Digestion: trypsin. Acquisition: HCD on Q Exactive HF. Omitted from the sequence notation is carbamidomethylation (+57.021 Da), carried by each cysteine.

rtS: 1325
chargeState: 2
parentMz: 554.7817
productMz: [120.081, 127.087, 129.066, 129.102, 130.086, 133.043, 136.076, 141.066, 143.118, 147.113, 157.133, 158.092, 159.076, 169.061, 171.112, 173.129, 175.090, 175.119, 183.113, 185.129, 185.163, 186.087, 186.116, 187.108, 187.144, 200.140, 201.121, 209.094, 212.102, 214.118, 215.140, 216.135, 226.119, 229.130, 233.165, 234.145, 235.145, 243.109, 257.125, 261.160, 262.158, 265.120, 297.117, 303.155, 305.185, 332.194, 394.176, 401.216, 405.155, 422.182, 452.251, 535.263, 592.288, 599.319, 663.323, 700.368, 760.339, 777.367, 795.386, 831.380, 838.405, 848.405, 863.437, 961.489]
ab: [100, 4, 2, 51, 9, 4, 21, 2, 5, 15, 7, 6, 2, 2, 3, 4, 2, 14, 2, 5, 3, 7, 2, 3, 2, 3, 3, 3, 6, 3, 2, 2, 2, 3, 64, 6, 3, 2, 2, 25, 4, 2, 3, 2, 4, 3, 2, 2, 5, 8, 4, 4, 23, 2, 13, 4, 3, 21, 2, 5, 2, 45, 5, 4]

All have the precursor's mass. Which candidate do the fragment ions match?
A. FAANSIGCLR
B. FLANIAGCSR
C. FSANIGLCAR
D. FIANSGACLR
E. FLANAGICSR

E, that is, FLANAGICSR. Matched b and y ions: 2 for A, 8 for B, 2 for C, 7 for D and 10 for E.

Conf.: confident, 99%
Marked peaks: 120.081 imm F; 129.066 AG internal; 133.043 imm C(cam); 143.118 GI-CO internal; 157.133 LA-CO internal; 158.092 y1-NH3; 171.112 GI internal; 175.119 y1; 185.129 LA internal; 186.087 AN internal; 233.165 a2; 243.109 NAG internal; 257.125 ANA internal; 261.160 b2; 332.194 b3; 405.155 y3-NH3; 422.182 y3; 535.263 y4; 592.288 y5; 663.323 y6; 760.339 y7-NH3; 777.367 y7; 831.380 y8-NH3; 848.405 y8; 961.489 y9